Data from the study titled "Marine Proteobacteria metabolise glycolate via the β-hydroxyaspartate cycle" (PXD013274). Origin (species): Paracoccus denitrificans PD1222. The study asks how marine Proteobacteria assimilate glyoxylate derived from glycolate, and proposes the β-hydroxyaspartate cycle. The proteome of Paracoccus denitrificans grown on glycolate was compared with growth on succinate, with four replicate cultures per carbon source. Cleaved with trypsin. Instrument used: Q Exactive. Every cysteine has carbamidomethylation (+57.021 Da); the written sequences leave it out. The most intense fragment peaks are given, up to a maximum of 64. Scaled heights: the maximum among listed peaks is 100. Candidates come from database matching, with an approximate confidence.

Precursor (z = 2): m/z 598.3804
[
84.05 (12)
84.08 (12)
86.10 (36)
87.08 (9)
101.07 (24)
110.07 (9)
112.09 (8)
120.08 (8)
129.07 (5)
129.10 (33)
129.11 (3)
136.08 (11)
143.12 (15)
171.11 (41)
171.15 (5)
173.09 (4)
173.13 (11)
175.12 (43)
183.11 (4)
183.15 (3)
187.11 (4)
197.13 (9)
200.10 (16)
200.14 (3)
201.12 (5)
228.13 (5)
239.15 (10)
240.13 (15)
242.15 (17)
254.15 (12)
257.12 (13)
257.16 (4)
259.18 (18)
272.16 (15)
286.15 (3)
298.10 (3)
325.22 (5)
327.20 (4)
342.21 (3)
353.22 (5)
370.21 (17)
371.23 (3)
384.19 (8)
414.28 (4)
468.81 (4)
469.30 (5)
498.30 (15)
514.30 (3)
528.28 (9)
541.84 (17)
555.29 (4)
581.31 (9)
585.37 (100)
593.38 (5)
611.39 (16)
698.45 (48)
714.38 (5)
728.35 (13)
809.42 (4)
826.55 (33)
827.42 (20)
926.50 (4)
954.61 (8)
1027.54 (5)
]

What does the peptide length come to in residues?
The peptide is 11 residues long.

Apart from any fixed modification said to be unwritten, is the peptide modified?
The answer is no.

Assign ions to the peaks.
  84.05 Q-NH3 immonium
  84.08 K-NH3 immonium
  86.10 L/I immonium
  101.07 Q immonium
  112.09 R-NH3 immonium
  129.07 int GA
  143.12 a2
  171.11 b2
  175.12 y1
  197.13 int PV
  200.10 int AQ
  242.15 b3
  257.12 int GAQ
  257.16 int QK
  342.21 a4
  370.21 b4
  468.81 y8-H2O 2+
  469.30 y8-NH3 2+
  498.30 b5
  541.84 y10 2+
  585.37 y5
  593.38 b6-H2O
  611.39 b6
  698.45 y6
  826.55 y7
  954.61 y8

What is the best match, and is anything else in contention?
{"LGAQKLPVLTR": "very high"}

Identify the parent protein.
Large ribosomal subunit protein uL16 (rplP, A1B034), residues 120 to 130.

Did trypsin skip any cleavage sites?
After K5; 1 in total.